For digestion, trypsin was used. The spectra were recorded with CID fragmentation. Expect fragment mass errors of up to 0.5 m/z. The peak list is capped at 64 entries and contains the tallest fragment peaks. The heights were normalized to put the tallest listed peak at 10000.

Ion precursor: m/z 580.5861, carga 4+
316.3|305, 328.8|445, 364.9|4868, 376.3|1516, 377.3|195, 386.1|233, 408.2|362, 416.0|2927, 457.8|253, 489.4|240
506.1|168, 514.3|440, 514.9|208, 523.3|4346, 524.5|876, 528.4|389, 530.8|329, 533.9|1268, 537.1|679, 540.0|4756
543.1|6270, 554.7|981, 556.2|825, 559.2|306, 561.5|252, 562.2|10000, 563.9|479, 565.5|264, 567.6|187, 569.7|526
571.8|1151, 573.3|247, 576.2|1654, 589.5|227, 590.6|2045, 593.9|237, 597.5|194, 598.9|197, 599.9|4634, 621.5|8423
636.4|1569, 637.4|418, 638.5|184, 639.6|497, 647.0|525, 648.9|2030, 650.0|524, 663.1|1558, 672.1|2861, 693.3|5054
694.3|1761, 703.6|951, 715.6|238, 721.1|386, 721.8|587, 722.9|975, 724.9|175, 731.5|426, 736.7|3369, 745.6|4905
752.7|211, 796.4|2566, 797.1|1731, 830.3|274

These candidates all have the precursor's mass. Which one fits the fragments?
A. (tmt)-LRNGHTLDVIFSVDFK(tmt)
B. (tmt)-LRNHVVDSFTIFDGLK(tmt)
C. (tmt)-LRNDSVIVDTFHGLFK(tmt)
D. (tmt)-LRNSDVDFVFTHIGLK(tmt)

It is C, (tmt)-LRNDSVIVDTFHGLFK(tmt). How many b and y ions does each candidate match? 10 for A, 6 for B, 27 for C and 12 for D.

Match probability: 99%
Peak labels:
  376.3 y1
  523.3 y2
  636.4 y3
  693.3 y4
  416.0 y5^2
  540.0 y7^2
  647.0 y9^2
  703.6 y10^2
  796.4 y12^2
  364.9 b4^2
  621.5 b9^2
  672.1 b10^2
  745.6 b11^2
  543.1 b12^3
  562.2 b13^3
  599.9 b14^3
  648.9 b15^3
  663.1 b10-18^2
  576.2 p-18^4
  377.3 y1 iso1
  524.5 y2 iso1
  637.4 y3 iso1
  694.3 y4 iso1